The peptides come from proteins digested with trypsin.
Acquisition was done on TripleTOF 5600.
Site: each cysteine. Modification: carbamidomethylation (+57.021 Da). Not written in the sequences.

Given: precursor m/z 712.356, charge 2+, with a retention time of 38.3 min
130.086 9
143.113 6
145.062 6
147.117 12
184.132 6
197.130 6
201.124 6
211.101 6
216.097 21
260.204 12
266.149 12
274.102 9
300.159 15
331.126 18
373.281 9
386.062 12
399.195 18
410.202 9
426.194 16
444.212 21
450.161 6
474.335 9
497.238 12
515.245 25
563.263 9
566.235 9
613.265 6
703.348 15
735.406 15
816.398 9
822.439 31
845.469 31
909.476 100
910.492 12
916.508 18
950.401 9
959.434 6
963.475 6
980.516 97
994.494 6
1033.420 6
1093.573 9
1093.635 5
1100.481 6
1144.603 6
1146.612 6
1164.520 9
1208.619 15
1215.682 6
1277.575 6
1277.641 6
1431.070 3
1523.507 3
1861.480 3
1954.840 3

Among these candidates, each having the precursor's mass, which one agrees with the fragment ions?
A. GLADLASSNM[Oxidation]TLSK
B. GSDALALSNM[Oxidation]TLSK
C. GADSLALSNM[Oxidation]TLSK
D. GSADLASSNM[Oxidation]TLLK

D, peptide GSADLASSNM[Oxidation]TLLK. Matched b and y ions by option: 0 for A, 7 for B, 6 for C and 15 for D.

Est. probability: 99%
Peak identities: 909.476 (y8), 980.516 (y9), 822.439 (y7), 845.469 (y8-CH4SO), 515.245 (b6), 216.097 (b3), 444.212 (b5), 916.508 (y9-CH4SO), 331.126 (b4), 426.194 (b5-H2O), 1208.619 (y11), 703.348 (precursor-H2O^2), 735.406 (y6), 497.238 (b6-H2O), 1093.573 (y10), 130.086 (y1-NH3), 274.102 (internal SAD), 373.281 (y3), 474.335 (y4), 950.401 (b10), 1164.520 (b12), 145.062 (b2), 963.475 (y9-NH3), 1033.420 (b11-H2O)